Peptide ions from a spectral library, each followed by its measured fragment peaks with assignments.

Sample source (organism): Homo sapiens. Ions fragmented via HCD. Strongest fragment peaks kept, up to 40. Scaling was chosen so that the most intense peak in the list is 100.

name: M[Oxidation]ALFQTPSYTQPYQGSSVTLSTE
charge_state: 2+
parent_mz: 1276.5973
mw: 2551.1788
masses: [126.054, 138.054, 168.065, 186.075, 204.086, 219.079, 249.107, 274.091, 300.117, 332.162, 336.138, 366.138, 389.180, 449.222, 479.231, 550.269, 607.288, 657.232, 690.325, 708.334, 802.369, 880.425, 915.454, 933.462, 1008.475, 1037.470, 1043.478, 1055.484, 1100.023, 1144.037, 1156.529, 1259.082, 1266.580, 1268.594, 1284.589, 1378.620, 1396.638, 1672.747, 1844.832, 2002.899]
heights: [11, 37, 26, 20, 45, 17, 12, 36, 11, 38, 23, 46, 15, 15, 18, 57, 31, 13, 24, 72, 23, 23, 11, 11, 12, 11, 14, 20, 28, 11, 23, 17, 29, 100, 89, 11, 12, 11, 15, 13]
label: [null, null, null, null, null, "b2", "y2", null, null, "b3", "y3", null, "internal QPY", "y4", "b4", "y5", "b5", null, "b6-H2O", "b6", null, "y9", null, null, "y10", "b9-H2O", null, "b9", null, null, "b10", null, "b11-H2O", "y12", "b11", null, null, "b14", "y17", "b18"]
Conf.: confident, 99%

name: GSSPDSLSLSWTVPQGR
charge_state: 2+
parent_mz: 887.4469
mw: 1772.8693
masses: [110.071, 116.070, 120.080, 129.102, 136.075, 143.117, 147.112, 190.052, 213.086, 232.139, 233.148, 300.117, 376.115, 457.249, 461.204, 489.199, 556.318, 558.218, 576.231, 626.274, 644.285, 657.366, 671.304, 681.342, 689.314, 720.345, 771.894, 815.412, 826.392, 843.443, 870.391, 878.425, 930.474, 1043.559, 1100.510, 1130.591, 1243.673, 1299.611, 1317.631, 1330.697]
heights: [6, 4, 9, 3, 12, 3, 6, 6, 6, 4, 3, 6, 25, 100, 8, 31, 15, 11, 10, 8, 4, 17, 27, 6, 7, 3, 12, 3, 7, 20, 4, 8, 33, 13, 3, 40, 7, 9, 11, 7]
label: [null, null, null, null, null, null, null, null, "internal PD", "y2", null, "internal SPD", null, "y4", null, null, "y5", null, null, "b7-H2O", "b7", "y6", null, null, null, null, "y14^2", "y15^2", "b9-H2O", "y7", null, "precursor-H2O^2", "y8", "y9", null, "y10", "y11", "b13-H2O", "b13", "y12"]
Conf.: fairly confident, 90%

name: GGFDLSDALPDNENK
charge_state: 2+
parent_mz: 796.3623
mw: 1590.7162
masses: [101.071, 102.055, 110.072, 120.081, 129.102, 130.087, 136.076, 147.113, 173.129, 183.113, 201.124, 203.103, 229.119, 249.160, 258.145, 261.156, 262.119, 263.103, 274.103, 320.124, 343.161, 377.146, 445.208, 456.173, 462.235, 490.230, 504.242, 698.311, 699.297, 716.322, 734.786, 745.315, 763.327, 804.463, 829.407, 900.443, 1015.471, 1102.502, 1215.590, 1330.614]
heights: [6, 5, 12, 58, 22, 11, 25, 14, 4, 4, 10, 6, 5, 6, 5, 8, 12, 14, 5, 6, 5, 32, 11, 9, 14, 10, 14, 4, 12, 100, 4, 4, 5, 5, 16, 13, 17, 35, 6, 4]
label: [null, "E immonium", null, "F immonium", "y1-H2O", "y1-NH3", null, "y1", "internal LS-CO", "internal LS-H2O", "internal LS", null, "internal DL", null, null, "y2", "b3", "internal FD", "internal SDA", "internal GFD", null, "b4", null, "internal PDNE", "a5", "b5", "y4", "y6-H2O", "y6-NH3", "y6", null, "b8-H2O", "b8", null, "y7", "y8", "y9", "y10", "y11", "y12"]
Conf.: confident, 99%

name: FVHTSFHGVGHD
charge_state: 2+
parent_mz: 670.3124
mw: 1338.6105
masses: [110.072, 120.081, 167.093, 169.134, 195.089, 197.129, 219.150, 239.115, 271.104, 284.161, 293.089, 328.124, 359.029, 360.030, 361.027, 366.193, 371.192, 384.205, 430.266, 457.722, 466.727, 480.726, 484.214, 529.735, 538.241, 547.247, 589.802, 621.277, 629.310, 661.317, 661.812, 729.458, 768.336, 823.385, 855.371, 956.425, 984.502, 1012.492, 1069.523, 1093.484]
heights: [79, 21, 10, 10, 19, 20, 53, 21, 38, 18, 8, 41, 8, 8, 23, 9, 29, 66, 22, 10, 17, 20, 42, 10, 81, 100, 18, 30, 11, 12, 19, 8, 8, 20, 48, 80, 9, 9, 8, 37]
label: ["H immonium", "F immonium", "internal HG-CO", null, "internal HG", null, "a2", "internal HT", "y2", null, null, "y3", null, null, null, "b3-H2O", null, "b3", null, null, null, null, "y5", null, "y10-H2O^2", "y10^2", null, "y6", null, "precursor-H2O^2", "precursor-NH3^2", null, "y7", null, "y8", "y9", "a9", "b9", "b10", "y10"]
Conf.: confident, 99%